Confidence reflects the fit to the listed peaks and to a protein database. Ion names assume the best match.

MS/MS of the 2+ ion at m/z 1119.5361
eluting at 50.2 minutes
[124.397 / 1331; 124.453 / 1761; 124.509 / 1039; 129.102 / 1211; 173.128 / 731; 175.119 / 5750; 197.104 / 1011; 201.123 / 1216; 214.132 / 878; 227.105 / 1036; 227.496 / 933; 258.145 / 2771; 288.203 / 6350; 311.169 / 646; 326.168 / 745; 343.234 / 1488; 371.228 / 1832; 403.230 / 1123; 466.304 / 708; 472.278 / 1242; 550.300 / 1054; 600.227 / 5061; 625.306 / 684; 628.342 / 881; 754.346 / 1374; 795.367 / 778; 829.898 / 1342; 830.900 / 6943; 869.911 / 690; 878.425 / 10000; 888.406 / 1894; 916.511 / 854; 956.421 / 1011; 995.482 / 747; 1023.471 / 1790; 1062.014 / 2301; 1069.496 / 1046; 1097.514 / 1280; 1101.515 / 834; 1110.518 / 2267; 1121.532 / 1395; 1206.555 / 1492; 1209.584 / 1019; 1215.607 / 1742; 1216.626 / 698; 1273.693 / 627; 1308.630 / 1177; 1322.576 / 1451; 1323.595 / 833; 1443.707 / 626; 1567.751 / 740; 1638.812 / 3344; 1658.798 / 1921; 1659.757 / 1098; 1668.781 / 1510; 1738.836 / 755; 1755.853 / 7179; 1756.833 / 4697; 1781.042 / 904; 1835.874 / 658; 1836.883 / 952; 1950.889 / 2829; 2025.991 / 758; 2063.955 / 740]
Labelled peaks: 175.12 = y1; 288.20 = y2; 403.23 = y3; 795.37 = y6; 1023.47 = y8; 1322.58 = y11; 214.13 = b2; 916.51 = b8; 1215.61 = b11; 1443.71 = b13; 1835.87 = b16; 1950.89 = b17; 2063.96 = b18; 197.10 = b2-NH3; 1836.88 = b16 13C
What it could be: {"GRPITMFIPSDVENYDDIR": 0.90}
Theoretical neutral mass: 2237.0787 Da
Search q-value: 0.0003
Precursor neutral mass: 2237.058 Da
Stretches of unproven order: G1-R2, P3-I8, P9-D11, V12-E13, N14-D16

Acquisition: Species of origin: Bos taurus. Conditions of this sample: strain: Holstein; material: rumen epithelium. Enzyme used for proteolysis: trypsin. Fragmentation by HCD; spectra measured on Q Exactive HF.